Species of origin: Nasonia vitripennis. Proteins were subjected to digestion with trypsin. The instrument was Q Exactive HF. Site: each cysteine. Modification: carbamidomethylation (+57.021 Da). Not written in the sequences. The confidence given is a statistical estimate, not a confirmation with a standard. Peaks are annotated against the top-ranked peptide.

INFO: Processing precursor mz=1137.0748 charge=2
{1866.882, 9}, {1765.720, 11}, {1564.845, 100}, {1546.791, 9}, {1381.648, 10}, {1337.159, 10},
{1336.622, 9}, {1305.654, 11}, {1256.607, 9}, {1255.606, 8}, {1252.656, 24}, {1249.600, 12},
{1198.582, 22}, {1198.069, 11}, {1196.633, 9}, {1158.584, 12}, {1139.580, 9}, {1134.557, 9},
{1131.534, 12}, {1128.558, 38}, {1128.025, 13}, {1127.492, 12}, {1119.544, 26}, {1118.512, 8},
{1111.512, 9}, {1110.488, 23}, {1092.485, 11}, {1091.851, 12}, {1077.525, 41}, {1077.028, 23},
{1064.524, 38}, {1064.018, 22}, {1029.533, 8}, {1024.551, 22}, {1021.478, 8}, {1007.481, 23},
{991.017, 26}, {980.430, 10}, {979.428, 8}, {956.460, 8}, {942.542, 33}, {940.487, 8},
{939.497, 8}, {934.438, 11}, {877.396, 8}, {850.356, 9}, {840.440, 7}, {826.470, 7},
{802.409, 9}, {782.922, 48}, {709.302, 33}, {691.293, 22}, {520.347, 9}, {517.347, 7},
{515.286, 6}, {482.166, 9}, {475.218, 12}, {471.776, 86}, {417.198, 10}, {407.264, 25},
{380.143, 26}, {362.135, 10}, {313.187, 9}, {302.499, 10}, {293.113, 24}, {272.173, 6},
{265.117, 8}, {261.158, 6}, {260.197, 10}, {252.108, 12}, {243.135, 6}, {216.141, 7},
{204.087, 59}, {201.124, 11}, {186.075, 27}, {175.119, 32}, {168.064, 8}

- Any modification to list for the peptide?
  No modification to report.

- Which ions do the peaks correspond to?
  y2 +IK (260.197) | y3 +F (407.264) | y4 +L (520.347) | y8 (1024.551) | y9 +D (1139.580) | y10 +L (1252.656) | y13 +PSK (1564.845) | y13 2+ (782.922) | y14 2+ +D (840.440) | y17 2+ +SLT (991.017) | b2 +YE (293.113) | b3 +S (380.143) | b6 +LTD (709.302) | b9 +PSK (1021.478) | b10 +L (1134.557) | b11 +D (1249.600) | b12 +S (1336.622) | b15 2+ +CKE (877.396) | b16 +L (1866.882) | b17 2+ +F (1007.481) | b18 2+ +I (1064.018) | b3-H2O (362.135) | b4-H2O (475.218) | b6-H2O (691.293) | a2 (265.117) | prec-NH3 2+ (1128.558) | int. SL (201.124) | int. EL (243.135) | int. LF (261.158) | int. PSK (313.187) | int. SLTD (417.198) | b18 2+ isotope (1064.524)

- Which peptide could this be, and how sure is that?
  YESLTDPSKLDSCKELFIK (confidence 99%)

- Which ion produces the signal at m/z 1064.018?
  m/z 1064.018 is b18 2+: the first 18 residues (YESLTDPSKLDSCKELFI), charge 2+.

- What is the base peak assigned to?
  mz=1564.845; ion=y13; description=the last 13 residues (PSKLDSCKELFIK), charge 1+

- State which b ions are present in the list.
  b2, b3, b6, b9, b10, b11, b12, b15, b16, b17 and b18.

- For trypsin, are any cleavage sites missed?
  The peptide has 2, after K9 and K14.